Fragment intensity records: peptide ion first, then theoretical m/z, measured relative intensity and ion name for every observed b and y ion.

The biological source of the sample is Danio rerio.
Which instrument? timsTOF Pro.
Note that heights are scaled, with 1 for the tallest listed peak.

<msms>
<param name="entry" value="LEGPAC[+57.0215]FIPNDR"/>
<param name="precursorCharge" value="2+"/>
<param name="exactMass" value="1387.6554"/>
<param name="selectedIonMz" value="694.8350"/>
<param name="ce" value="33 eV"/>
<mzs>243.134 300.155 397.208 404.189 468.245 501.242 614.326 628.276 761.394 775.344 888.428 921.425 985.481 992.462 1089.515 1146.536 1275.579</mzs>
<intensities>0.40 0.19 0.11 0.26 0.09 0.82 0.81 0.14 0.50 0.28 0.16 1.00 0.13 0.09 0.04 0.08 0.11</intensities>
<label>"b2" "b3" "b4" "y3" "b5" "y4" "y5" "b6" "y6" "b7" "b8" "y7" "b9" "y8" "y9" "y10" "y11"</label>
</msms>

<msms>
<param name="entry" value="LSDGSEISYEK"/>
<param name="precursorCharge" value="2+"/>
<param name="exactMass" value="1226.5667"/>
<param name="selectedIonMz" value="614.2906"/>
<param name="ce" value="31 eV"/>
<mzs>276.155 316.150 373.172 439.219 460.204 526.251 589.246 639.335 768.377 789.362 855.409 912.431 1027.458 1114.490</mzs>
<intensities>0.94 0.43 0.23 0.81 0.12 0.86 0.66 0.81 0.54 0.30 0.22 0.47 0.64 1.00</intensities>
<label>"y2" "b3" "b4" "y3" "b5" "y4" "b6" "y5" "y6" "b8" "y7" "y8" "y9" "y10"</label>
</msms>

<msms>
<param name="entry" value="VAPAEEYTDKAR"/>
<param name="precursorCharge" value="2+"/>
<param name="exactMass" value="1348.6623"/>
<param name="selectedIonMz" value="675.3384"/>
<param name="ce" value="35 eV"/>
<mzs>246.156 268.166 374.251 468.245 489.278 590.326 753.389 882.432 1011.474 1082.511 1179.564</mzs>
<intensities>0.83 0.09 0.40 0.19 0.75 0.75 0.72 1.00 0.38 0.41 0.50</intensities>
<label>"y2" "b3" "y3" "b5" "y4" "y5" "y6" "y7" "y8" "y9" "y10"</label>
</msms>

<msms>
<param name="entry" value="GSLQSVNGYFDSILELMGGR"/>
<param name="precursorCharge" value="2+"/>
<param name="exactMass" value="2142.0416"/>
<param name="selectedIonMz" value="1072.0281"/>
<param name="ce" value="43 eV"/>
<mzs>289.162 386.203 420.202 473.235 533.286 572.304 662.329 686.347 743.368 775.413 888.497 906.432 975.529 1168.527 1237.625 1571.752</mzs>
<intensities>0.49 0.65 0.75 0.62 0.30 1.00 0.97 0.15 0.42 0.22 0.12 0.24 0.10 0.43 0.34 0.28</intensities>
<label>"y3" "b4" "y4" "b5" "y5" "b6" "y6" "b7" "b8" "y7" "y8" "b9" "y9" "b11" "y11" "y14"</label>
</msms>